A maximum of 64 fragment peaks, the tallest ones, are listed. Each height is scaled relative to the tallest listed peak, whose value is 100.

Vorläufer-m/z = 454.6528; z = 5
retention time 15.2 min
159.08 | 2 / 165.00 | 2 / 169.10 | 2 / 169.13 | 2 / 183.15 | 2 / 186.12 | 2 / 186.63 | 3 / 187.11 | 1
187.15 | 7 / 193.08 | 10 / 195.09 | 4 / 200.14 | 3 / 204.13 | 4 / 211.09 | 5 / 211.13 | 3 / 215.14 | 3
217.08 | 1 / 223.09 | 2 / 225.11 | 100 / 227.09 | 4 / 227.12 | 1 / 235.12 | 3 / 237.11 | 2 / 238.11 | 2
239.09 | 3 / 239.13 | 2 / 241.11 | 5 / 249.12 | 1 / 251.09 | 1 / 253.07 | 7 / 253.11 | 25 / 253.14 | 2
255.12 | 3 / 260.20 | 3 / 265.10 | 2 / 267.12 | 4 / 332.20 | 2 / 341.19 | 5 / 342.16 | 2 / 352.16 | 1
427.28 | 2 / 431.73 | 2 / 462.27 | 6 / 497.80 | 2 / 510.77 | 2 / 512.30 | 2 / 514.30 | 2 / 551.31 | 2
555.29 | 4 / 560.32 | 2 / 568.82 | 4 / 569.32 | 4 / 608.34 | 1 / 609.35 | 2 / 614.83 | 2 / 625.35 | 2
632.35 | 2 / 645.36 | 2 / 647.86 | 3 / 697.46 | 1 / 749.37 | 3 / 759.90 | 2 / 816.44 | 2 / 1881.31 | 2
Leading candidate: FERKKPHVNIGTIGHVDHGK
Assignment confidence: 0.90
Modified residues: none; Elemental formula: C101H161N33O27; Theoretical neutral mass: 2268.2240 Da; Intensity explained: 15%; Organism: Nitrospira moscoviensis; Measured neutral mass: 2268.228 Da; Order taken from the database: F1-H7, V8-N9, G11-T12, G14-H15, V16-D17, G19-K20
Annotation: y2-H2O (186.12); y2-NH3 (187.11); y2 (204.13); a2 (249.12); y3 (341.19); y8^2+ (431.73); b7^2+ (462.27); y10^2+ (510.77); y5 (555.29); b9-NH3^2+ (560.32); b9^2+ (568.82); b9^2+ iso1 (569.32); b10^2+ (625.35); b11-NH3^2+ (645.36); y7 (749.37)

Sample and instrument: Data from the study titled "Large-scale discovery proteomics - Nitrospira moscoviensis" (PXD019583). Organism(s): Nitrospira moscoviensis. Sample details: strain: M-1; genome: NZ_CP011801.1; material: cells; medium: NOB mineral salts medium with nitrite; setting: membrane bioreactor, steady state; extract: membrane protein fraction (DDM solubilised). The proteins had been digested by trypsin. Mass spectrometer: Q Exactive.